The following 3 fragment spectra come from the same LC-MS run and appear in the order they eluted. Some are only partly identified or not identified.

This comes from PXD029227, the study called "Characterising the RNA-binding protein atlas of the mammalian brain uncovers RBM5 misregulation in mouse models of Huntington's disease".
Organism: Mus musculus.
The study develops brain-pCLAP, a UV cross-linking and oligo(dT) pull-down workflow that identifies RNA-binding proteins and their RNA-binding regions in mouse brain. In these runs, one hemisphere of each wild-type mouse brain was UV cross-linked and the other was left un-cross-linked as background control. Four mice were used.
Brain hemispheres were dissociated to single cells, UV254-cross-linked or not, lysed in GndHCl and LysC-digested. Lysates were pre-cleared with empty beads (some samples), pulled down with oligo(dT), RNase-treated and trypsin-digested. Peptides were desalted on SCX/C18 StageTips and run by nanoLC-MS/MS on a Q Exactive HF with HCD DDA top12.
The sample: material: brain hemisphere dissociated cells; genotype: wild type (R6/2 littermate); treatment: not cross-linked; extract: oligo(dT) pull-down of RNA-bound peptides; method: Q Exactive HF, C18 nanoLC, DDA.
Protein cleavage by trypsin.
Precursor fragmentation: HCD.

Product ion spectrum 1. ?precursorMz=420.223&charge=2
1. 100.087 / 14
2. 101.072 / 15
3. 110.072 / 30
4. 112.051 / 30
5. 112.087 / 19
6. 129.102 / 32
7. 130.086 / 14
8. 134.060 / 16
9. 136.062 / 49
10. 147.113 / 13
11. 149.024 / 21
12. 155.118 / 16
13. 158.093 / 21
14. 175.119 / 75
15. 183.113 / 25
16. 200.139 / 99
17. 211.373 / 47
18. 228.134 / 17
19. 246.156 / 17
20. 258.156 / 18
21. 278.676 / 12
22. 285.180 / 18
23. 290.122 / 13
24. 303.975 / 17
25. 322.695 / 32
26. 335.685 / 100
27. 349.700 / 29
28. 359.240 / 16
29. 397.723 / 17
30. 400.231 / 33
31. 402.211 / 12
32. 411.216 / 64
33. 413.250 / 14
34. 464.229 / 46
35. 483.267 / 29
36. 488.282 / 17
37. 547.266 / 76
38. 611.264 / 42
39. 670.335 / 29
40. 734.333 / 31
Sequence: NLEAQHK
Match confidence: 0.25
Annotated peaks: y1 at 147.113, y4 at 483.267, b2 at 228.134, y1-H2O at 129.102, y1-NH3 at 130.086, a2 at 200.139, precursor-H2O^2 at 411.216, immonium Q at 101.072, immonium H at 110.072

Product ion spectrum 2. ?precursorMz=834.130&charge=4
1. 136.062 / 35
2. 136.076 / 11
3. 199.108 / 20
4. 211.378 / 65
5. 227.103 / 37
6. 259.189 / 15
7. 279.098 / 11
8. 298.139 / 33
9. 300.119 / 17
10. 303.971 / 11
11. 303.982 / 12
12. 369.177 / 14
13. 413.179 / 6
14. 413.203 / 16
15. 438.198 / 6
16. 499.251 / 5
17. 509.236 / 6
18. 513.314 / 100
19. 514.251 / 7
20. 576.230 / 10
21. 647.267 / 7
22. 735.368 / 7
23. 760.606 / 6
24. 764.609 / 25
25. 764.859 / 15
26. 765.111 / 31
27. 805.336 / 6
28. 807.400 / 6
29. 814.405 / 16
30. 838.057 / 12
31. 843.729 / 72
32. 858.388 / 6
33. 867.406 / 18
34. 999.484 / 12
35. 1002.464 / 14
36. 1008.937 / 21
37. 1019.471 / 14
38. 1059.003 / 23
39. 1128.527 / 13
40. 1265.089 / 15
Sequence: no confident match

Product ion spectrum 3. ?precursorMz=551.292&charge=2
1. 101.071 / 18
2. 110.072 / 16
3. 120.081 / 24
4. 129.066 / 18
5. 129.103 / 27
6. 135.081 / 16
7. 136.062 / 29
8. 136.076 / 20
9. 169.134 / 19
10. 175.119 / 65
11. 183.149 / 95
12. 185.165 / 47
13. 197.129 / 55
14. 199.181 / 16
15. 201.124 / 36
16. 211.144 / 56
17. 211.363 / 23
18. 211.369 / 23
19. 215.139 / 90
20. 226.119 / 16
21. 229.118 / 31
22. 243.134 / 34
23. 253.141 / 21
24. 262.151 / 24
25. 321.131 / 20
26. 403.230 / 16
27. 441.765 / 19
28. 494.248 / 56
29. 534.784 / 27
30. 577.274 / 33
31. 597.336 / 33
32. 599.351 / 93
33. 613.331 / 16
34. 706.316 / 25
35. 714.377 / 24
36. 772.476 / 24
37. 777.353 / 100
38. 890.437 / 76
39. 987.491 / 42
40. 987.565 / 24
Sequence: no reliable match